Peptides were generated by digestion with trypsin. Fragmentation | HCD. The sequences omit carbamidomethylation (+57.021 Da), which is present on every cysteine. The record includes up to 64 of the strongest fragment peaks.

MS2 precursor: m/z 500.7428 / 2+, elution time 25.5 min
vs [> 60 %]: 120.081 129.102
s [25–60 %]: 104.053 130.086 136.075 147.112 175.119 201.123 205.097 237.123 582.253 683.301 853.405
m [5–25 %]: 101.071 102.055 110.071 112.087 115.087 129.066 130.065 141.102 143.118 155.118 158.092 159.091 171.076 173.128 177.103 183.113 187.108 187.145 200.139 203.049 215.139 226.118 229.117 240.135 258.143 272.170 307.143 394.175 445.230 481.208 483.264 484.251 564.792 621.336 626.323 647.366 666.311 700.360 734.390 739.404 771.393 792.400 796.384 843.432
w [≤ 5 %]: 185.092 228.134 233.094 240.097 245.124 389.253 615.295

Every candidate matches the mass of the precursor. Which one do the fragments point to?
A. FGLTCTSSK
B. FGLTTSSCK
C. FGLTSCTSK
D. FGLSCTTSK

Answer: B

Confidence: 99%
Explained peaks: 120.081 = imm(F), 129.102 = y1-H2O, 130.086 = y1-NH3, 147.112 = y1, 177.103 = a2, 205.097 = b2, 307.143 = y2, 394.175 = y3, 481.208 = y4, 582.253 = y5, 683.301 = y6, 796.384 = y7, 853.405 = y8